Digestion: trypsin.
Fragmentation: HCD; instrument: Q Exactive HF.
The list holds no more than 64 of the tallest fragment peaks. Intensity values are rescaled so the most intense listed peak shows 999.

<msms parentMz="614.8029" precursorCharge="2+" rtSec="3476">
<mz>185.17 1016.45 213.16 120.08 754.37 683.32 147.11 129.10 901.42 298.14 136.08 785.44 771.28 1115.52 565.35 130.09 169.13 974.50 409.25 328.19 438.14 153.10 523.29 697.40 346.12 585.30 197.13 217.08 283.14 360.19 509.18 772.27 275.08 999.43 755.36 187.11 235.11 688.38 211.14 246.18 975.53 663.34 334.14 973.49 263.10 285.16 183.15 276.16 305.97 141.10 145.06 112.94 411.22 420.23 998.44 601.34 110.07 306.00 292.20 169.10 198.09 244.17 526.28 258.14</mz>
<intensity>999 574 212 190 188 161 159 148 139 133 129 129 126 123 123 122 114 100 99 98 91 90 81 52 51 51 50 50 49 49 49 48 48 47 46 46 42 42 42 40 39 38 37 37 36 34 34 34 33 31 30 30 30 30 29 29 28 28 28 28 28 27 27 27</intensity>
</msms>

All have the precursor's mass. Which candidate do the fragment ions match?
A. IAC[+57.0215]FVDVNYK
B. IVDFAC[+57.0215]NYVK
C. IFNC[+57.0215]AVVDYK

Pick B, IVDFAC[+57.0215]NYVK. Matched b and y ions: 3 for A, 10 for B and 2 for C.

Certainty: 0.99
Annotation:
185.17	a2+
1016.45	y8+
213.16	b2+
120.08	immonium F
683.32	y5+
147.11	y1+
129.10	y1-H2O+
901.42	y7+
136.08	immonium Y
1115.52	y9+
130.09	y1-NH3+
409.25	y3+
328.19	b3+
438.14	int(C[+57.0215]NY)
523.29	y4+
346.12	int(AC[+57.0215]N)
509.18	int(AC[+57.0215]NY)
275.08	int(C[+57.0215]N)
999.43	y8-NH3+
235.11	int(DF-CO)
246.18	y2+
334.14	int(DFA)
263.10	int(DF)
998.44	y8-H2O+